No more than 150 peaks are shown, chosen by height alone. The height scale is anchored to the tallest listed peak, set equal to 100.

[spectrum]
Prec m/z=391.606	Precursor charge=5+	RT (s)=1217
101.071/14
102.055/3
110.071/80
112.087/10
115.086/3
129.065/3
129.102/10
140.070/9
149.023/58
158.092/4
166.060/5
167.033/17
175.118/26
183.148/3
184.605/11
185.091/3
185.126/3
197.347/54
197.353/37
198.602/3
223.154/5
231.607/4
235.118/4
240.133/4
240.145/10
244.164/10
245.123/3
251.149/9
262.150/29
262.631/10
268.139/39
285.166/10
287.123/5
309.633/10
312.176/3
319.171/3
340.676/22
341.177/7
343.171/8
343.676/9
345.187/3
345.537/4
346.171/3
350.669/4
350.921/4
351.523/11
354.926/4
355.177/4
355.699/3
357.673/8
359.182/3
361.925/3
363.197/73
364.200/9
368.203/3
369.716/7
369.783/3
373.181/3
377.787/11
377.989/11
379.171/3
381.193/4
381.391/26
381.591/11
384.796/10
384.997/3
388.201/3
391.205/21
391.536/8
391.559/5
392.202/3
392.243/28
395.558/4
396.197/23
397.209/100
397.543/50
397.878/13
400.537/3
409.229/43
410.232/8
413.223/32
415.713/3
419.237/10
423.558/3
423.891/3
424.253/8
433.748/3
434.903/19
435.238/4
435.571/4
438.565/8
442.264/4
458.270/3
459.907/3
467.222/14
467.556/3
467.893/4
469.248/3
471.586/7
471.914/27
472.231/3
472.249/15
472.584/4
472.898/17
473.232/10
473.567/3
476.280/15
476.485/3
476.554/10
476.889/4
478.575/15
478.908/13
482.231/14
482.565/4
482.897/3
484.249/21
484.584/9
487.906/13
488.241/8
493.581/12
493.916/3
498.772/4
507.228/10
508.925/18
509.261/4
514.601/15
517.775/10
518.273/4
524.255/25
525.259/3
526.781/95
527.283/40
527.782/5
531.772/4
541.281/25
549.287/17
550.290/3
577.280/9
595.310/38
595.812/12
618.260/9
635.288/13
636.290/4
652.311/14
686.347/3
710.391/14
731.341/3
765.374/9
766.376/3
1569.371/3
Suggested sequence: (-17.03)-QRQQQLHGERPHLTSR, 99%
PTMs: cyclisation to pyroglutamate on the N-terminus
Theoretical neutral mass: 1953.0041 Da
Share of listed intensity explained: 52%
Bond coverage: 12 of 15
Protein match: Coiled-coil domain-containing protein 137 (CCDC137, Q6PK04)
Location: 267-282
Protein's organism: Homo sapiens
Observed mass: 1952.994 Da
Annotated peaks: 101.071 Q immonium, 102.055 E immonium, 110.071 H immonium, 112.087 R-NH3 immonium, 158.092 y(1)-NH3, 175.118 y(1), 198.602 b(3)²⁺, 223.154 int LH-CO, 235.118 int PH, 240.145 a(2), 245.123 y(2)-NH3, 251.149 int LH, 262.150 y(2), 262.631 b(4)²⁺, 268.139 b(2), 285.166 int RQ, 343.171 int GER, 345.187 y(3)-H2O, 346.171 y(3)-NH3, 351.523 y(9)³⁺, 355.699 y(6)²⁺, 363.197 y(3), 364.200 y(3)+i, 368.203 a(3), 379.171 b(3)-NH3, 388.201 prec-NH3⁵⁺, 396.197 b(3), 397.209 y(10)³⁺, 397.543 y(10)³⁺+i, 397.878 y(10)³⁺+2i, 413.223 int RQQ, 433.748 y(7)²⁺, 434.903 y(11)³⁺, 435.238 y(11)³⁺+i, 435.571 y(11)³⁺+2i, 458.270 y(4)-H2O, 476.280 y(4), 493.581 b(12)³⁺, 493.916 b(12)³⁺+i, 507.228 b(4)-NH3, 517.775 y(9)-H2O²⁺, 518.273 y(9)-H2O²⁺+i, 524.255 b(4), 525.259 b(4)+i, 526.781 y(9)²⁺, 527.283 y(9)²⁺+i, 527.782 y(9)²⁺+2i, 541.281 int RQQQ, 595.310 y(10)²⁺, 595.812 y(10)²⁺+i, 635.288 b(5)-NH3, 636.290 b(5)-NH3+i, 652.311 b(5), 710.391 y(6)

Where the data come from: The sample derives from Homo sapiens. Sample details: strain: HEK293; material: cells; method: SILAC labelling; fraction: 04. Digest: trypsin. Tandem mass spectra were obtained by HCD.